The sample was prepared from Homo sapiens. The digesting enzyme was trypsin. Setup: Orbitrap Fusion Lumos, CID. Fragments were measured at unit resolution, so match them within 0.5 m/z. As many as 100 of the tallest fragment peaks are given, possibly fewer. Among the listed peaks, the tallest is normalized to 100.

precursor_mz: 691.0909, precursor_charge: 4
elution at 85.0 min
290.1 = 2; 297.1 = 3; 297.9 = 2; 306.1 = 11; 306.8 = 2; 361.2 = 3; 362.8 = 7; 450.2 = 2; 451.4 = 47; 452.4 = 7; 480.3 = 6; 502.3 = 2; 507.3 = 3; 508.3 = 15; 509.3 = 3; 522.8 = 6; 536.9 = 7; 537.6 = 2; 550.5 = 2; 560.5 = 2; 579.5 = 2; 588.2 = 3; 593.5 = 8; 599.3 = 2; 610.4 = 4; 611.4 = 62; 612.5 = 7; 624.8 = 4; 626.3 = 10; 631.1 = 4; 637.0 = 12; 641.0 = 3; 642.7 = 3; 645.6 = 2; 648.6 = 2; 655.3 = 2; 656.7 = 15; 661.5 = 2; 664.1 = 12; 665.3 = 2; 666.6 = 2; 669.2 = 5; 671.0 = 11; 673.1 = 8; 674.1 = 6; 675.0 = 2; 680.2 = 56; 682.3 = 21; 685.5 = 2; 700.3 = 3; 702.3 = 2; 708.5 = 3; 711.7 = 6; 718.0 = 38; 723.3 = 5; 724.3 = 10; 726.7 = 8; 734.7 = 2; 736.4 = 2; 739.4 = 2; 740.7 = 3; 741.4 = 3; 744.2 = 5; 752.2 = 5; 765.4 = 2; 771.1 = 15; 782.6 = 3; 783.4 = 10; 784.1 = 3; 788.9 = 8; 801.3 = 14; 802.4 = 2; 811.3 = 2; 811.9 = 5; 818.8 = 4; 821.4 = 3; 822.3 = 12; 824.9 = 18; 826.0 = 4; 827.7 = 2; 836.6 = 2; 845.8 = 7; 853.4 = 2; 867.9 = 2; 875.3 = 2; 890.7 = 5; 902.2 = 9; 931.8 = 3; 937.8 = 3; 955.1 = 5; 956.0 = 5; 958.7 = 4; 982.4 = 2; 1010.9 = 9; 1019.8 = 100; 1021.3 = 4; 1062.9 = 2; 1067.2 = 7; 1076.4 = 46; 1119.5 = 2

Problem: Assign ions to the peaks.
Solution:
b2+ 290.1
y2++ 306.1
b3+ 361.2
y1+ 451.4
y1+ iso1 452.4
b4+ 508.3
b4+ iso1 509.3
y2+ 611.4
y2+ iso1 612.5
b18+++ 680.2
y9++ 682.3
b19+++ 718.0
y3+ 724.3
b20+++ 771.1
y18+++ 801.3
y19+++ 824.9
y13++ 902.2
b18-H2O++ or b18-NH3++ 1010.9
b18++ 1019.8
b19++ 1076.4

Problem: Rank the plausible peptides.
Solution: C(+57.02)EAFGWHAIIVDGHSVEELC(+57.02)K(+304.21) - firm, 99%